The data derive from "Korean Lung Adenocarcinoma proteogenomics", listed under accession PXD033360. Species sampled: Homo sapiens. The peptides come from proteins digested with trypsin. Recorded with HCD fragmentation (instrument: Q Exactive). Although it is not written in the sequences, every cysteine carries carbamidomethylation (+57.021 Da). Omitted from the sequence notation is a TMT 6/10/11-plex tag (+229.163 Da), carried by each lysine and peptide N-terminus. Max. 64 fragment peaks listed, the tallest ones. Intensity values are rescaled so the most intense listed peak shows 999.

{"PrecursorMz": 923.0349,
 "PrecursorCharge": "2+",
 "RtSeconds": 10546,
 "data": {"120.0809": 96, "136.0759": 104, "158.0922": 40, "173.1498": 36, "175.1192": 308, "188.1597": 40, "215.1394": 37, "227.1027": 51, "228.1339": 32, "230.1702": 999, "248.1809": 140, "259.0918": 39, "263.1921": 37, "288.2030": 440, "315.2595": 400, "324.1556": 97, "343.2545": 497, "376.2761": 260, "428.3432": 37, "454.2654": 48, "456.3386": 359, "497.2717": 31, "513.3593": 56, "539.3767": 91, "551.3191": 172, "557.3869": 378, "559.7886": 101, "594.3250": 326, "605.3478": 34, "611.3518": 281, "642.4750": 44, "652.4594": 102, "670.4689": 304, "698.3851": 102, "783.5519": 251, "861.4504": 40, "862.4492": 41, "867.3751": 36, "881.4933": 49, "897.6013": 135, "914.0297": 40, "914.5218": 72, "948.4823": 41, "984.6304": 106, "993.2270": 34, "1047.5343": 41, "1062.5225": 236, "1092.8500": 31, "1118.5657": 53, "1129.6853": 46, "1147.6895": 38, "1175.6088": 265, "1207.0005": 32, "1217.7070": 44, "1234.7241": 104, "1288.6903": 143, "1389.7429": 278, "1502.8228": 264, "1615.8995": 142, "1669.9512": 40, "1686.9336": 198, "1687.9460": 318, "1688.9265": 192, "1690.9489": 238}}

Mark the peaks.
230.17: whole tag
343.25: b1
288.20: y2
315.26: a1
557.39: b3
456.34: b2
594.33: y5-17
175.12: y1
670.47: b4
611.35: y5
1389.74: y12
1175.61: y10
1502.82: y13
783.55: b5
1062.52: y9
1288.69: y11
897.60: b6
984.63: b7
1234.72: b9
136.08: Y immonium
652.46: b4-18
698.39: y6
324.16: internal-PPE
539.38: b3-18
914.52: parent-17^2+
227.10: internal-PE
1129.69: b8-18
642.48: a4
1217.71: b9-17
862.45: y7 13C
948.48: y8
158.09: y1-17
861.45: y7
914.03: parent-18^2+
1147.69: b8
428.34: a2
215.14: internal-LT
228.13: internal-LN
497.27: y4-17

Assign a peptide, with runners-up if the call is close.
LLTLLNSYSPPELR
Estimated probability: 0.99

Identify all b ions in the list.
b1, b2, b3, b4, b5, b6, b7, b8 and b9.

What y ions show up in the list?
y1, y2, y5, y6, y7, y8, y9, y10, y11, y12 and y13.